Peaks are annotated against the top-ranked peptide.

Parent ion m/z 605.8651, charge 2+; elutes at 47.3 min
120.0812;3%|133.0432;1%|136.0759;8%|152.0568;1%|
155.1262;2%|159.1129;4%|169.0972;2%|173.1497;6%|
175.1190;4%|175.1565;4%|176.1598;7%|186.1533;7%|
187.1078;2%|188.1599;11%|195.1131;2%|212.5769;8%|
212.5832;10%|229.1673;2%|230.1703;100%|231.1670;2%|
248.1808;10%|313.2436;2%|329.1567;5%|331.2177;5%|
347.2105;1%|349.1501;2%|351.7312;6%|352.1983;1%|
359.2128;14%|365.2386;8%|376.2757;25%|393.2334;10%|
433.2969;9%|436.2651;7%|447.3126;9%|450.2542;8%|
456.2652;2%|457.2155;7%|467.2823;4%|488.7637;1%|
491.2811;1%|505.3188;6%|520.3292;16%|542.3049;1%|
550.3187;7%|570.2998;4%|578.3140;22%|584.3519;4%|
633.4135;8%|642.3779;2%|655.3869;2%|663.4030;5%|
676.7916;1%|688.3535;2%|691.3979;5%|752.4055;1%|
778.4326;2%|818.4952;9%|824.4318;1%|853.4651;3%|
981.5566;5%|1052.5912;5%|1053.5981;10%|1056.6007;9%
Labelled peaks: 136.0759 [imm. Y]; 230.1703 [tag ion]; 365.2386 [a1]; 376.2757 [y1]; 393.2334 [b1]; 433.2969 [y2]; 450.2542 [b2]; 520.3292 [y3]; 550.3187 [a3]; 578.3140 [b3]; 633.4135 [y4]; 663.4030 [a4]; 691.3979 [b4]; 778.4326 [b5]; 818.4952 [y6]
Plausible peptides:
#1 [TMT6plex]-YGQLSGK[TMT6plex] 0.99
Elemental formula: C49[13C]8H93N11[15N]2O15 | Calculated mass: 1209.7123 Da | Intensity explained: 53% | Bond coverage: 6 of 6 | Protein match: Programmed cell death protein 5 (Pdcd5, P56812) | Position in protein: 80-86 | Protein's organism: Mus musculus

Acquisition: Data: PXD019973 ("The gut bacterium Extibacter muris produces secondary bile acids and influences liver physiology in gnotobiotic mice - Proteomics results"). The sample was obtained from Mus musculus. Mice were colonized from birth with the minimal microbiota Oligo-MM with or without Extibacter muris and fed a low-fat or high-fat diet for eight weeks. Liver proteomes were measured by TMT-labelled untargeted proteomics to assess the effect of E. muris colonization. Conditions of this sample: material: liver. Protease: trypsin. Run on Q Exactive HF.